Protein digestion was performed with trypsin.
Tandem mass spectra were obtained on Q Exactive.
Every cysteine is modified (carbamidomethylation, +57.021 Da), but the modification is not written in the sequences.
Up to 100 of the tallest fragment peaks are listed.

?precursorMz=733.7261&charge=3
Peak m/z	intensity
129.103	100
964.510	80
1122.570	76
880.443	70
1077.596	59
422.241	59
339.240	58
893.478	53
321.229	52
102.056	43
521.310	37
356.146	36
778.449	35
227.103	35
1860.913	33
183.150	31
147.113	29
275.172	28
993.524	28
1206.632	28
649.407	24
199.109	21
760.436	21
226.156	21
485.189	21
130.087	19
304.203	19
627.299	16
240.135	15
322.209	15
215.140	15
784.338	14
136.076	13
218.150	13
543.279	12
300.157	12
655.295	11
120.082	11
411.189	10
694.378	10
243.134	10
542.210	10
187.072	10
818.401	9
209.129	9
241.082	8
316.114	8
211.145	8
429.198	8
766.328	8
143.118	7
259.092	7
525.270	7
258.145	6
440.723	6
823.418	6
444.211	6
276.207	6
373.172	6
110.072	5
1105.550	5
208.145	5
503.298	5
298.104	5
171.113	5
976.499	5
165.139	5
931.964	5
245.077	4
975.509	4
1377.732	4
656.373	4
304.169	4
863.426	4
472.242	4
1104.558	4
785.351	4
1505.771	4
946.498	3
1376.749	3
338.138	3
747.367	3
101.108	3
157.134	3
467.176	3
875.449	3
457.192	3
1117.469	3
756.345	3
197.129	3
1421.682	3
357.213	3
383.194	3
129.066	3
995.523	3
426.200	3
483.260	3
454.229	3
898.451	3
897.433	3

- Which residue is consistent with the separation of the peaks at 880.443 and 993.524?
  The interval measures 113.081 and matches leucine or isoleucine (L/I), residue mass 113.084.

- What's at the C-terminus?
  It is lysine (K).

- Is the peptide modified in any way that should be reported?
  No.

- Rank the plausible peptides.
  KPIPEEEGLELADEKVFGAK (99%)

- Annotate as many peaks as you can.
  147.11	y1 +K
218.15	y2 +A
275.17	y3 +G
422.24	y4 +F
521.31	y5 +V
649.41	y6 +K
778.45	y7 +E
893.48	y8 +D
964.51	y9 +A
1077.60	y10 +L
1206.63	y11 +E
1376.75	y13 +GL
1860.91	y17
226.16	b2 +KP
339.24	b3 +I
694.38	b6 +PEE
823.42	b7 +E
880.44	b8 +G
440.72	b8++
993.52	b9 +L
1122.57	b10 +E
129.10	y1-H2O
130.09	y1-NH3
258.15	y3-NH3
760.44	y7-H2O
946.50	y9-H2O
208.15	b2-H2O
209.13	b2-NH3
321.23	b3-H2O
322.21	b3-NH3
863.43	b8-NH3
975.51	b9-H2O
976.50	b9-NH3
1104.56	b10-H2O
1105.55	b10-NH3
101.11	a1
129.07	int(GA)
143.12	int(GL-CO)
171.11	int(GL)
183.15	int(PI-CO)
187.07	int(EG)
199.11	int(PE-CO)
211.15	int(PI)
215.14	int(LE-CO)
227.10	int(PE)
241.08	int(EE-H2O)
243.13	int(LE)
245.08	int(DE)
259.09	int(EE)
298.10	int(EEG-H2O)
300.16	int(EGL)
304.17	int(VFG)
316.11	int(EEG)
338.14	int(PEE-H2O)
356.15	int(PEE)
357.21	int(EKV)
373.17	int(DEK)
429.20	int(EEGL)
444.21	int(ADEK)
472.24	int(DEKV)
485.19	int(PEEE)
542.21	int(PEEEG)
655.30	int(PEEEGL)
102.06	immonium E
120.08	immonium F